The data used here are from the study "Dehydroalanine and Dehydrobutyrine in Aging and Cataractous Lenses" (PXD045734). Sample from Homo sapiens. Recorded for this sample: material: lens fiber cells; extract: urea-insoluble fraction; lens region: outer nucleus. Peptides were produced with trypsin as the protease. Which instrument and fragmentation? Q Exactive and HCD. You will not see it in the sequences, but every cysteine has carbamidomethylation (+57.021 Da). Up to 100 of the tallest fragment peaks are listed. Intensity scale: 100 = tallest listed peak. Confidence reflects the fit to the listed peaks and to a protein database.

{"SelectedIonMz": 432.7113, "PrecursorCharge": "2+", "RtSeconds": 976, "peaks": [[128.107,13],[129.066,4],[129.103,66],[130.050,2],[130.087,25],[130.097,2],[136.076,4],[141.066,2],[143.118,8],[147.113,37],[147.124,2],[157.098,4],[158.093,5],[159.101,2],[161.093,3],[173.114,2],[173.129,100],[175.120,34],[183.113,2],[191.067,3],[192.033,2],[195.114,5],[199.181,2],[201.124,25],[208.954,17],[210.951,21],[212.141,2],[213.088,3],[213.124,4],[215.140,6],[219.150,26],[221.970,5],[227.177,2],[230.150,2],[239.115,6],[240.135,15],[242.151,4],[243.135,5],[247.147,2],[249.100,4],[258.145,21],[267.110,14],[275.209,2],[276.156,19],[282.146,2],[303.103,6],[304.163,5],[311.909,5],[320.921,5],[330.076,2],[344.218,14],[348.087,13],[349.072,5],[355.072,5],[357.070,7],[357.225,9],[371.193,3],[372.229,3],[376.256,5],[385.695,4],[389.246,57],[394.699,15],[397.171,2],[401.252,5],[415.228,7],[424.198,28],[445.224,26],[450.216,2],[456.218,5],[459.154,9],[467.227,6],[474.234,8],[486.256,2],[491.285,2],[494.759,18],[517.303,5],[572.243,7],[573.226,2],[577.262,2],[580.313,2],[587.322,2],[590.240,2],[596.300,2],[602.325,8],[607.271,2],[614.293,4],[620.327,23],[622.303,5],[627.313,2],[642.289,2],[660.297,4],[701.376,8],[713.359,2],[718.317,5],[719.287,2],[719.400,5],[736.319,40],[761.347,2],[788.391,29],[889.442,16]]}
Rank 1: SMEQLEK
How sure: fairly confident, 90%
Also possible: nothing close
Theoretical neutral mass: 863.4059 Da; Intensity explained: 28%; Bonds covered: 4 of 6; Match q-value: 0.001; From protein: Carbonic anhydrase 14 (CA14, Q9ULX7); Location: 237-243; Precursor neutral mass: 863.408 Da; Cleavage: one end was not made by the enzyme
Marked peaks: y1-H2O = 129.103; y1-NH3 = 130.087; y1 = 147.113; y2-H2O = 258.145; y2 = 276.156; int EQL = 371.193; y3 = 389.246; parent-NH3++ = 424.198; b4-NH3 = 459.154; y4 = 517.303; b5-NH3 = 572.243; b6 = 718.317